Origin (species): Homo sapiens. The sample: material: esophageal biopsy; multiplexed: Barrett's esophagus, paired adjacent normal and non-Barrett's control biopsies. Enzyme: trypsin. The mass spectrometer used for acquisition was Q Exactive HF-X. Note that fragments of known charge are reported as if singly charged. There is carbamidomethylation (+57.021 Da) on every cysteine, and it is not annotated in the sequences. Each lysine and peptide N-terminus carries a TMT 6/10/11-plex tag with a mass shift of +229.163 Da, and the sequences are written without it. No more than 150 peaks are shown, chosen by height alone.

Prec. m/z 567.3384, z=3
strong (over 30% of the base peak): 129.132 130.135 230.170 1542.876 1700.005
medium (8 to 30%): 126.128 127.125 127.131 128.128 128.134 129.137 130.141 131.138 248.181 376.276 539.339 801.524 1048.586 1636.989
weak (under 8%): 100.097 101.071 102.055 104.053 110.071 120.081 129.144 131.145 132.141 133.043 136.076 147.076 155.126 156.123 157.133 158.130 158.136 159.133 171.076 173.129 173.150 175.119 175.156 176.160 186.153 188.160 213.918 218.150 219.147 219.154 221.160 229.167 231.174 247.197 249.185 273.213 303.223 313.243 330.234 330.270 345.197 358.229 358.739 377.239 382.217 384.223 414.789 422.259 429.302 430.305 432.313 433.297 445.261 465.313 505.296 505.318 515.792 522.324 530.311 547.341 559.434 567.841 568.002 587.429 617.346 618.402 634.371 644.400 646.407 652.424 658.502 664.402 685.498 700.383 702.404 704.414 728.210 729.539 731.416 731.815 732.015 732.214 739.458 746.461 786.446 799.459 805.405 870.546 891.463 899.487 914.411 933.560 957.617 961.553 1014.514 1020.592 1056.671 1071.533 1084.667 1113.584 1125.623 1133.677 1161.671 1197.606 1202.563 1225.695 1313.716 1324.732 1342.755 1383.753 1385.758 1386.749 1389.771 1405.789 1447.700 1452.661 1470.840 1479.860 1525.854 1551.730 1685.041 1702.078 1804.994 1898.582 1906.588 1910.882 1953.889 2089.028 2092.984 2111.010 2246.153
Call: KVDCSIYK
Est. probability: 99%
Mods: only the fixed ones | Precursor mass error: -0.8 ppm | Taxon: Homo sapiens | Precursor neutral mass: 1698.993 Da | Order not shown by the fragments: none
Annotated peaks: 129.132 = reporter ion; 130.135 = reporter ion; 1700.005 = precursor+; 230.170 = tag ion; 131.138 = reporter ion; 130.141 = reporter ion; 127.125 = reporter ion; 129.137 = reporter ion; 128.134 = reporter ion; 128.128 = reporter ion; 801.524 = b3+; 126.128 = reporter ion; 376.276 = y1+; 127.131 = reporter ion; 539.339 = y2+; 1048.586 = b5+; 1020.592 = a5+; 587.429 = b1+; 1161.671 = b6+; 899.487 = y5+; 559.434 = a1+; 136.076 = immonium Y; 961.553 = b4+; 933.560 = a4+; 658.502 = a2+; 231.174 = tag ion M+1; 652.424 = y3+; 1324.732 = b7+; 1113.584 = y7+; 739.458 = y4+; 1014.514 = y6+; 129.144 = reporter ion; 132.141 = reporter ion M+1; 131.145 = reporter ion; 1133.677 = a6+; 515.792 = b5-H2O++; 133.043 = immonium C(cam)